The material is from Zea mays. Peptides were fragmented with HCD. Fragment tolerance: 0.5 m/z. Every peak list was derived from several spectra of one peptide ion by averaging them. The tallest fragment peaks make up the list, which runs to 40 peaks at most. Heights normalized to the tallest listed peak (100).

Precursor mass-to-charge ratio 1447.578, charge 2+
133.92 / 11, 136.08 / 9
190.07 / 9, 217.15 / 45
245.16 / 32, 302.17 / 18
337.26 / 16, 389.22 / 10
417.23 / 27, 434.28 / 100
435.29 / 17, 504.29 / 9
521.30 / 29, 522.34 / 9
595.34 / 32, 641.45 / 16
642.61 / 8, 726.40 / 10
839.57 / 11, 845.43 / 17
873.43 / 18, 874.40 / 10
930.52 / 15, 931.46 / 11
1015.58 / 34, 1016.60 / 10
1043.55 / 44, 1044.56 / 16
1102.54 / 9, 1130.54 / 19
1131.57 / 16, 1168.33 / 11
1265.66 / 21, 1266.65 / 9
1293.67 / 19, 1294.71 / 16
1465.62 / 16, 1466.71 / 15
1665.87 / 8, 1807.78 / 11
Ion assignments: y2+ +GN at 190.07, y3+ +F at 337.26, y4+ +P at 434.28, y5+ +S at 521.30, b4+ at 595.34, b5+ +M at 726.40, b6+ +F at 873.43, b7+ +G at 930.52, b8+ +L at 1043.55, b9+ +S at 1130.54, b10+ +Y at 1293.67, b12+ +GD at 1465.62, b15+ +NLD at 1807.78, y4-NH3+ at 417.23, y5-NH3+ at 504.29, b2-H2O+ at 302.17, a6+ at 845.43, a8+ at 1015.58, a9+ at 1102.54, a10+ at 1265.66, Y immonium at 136.08, y4+ M+1 at 435.29, y5+ M+1 at 522.34, b6+ M+1 at 874.40, b7+ M+1 at 931.46, b8+ M+1 at 1044.56, b9+ M+1 at 1131.57, b10+ M+1 at 1294.71, b12+ M+1 at 1466.71
Call: RYC[+57.0215]DMFGLSYGDNLDC[+57.0215]YDQSPFGN
Chance of being right: 0.99
Share of listed intensity explained: 77%; Cleavages seen: 13 of 23; Order not shown by the fragments: R1-D4, G11-D12, N13-D15, C16-Q19, G23-N24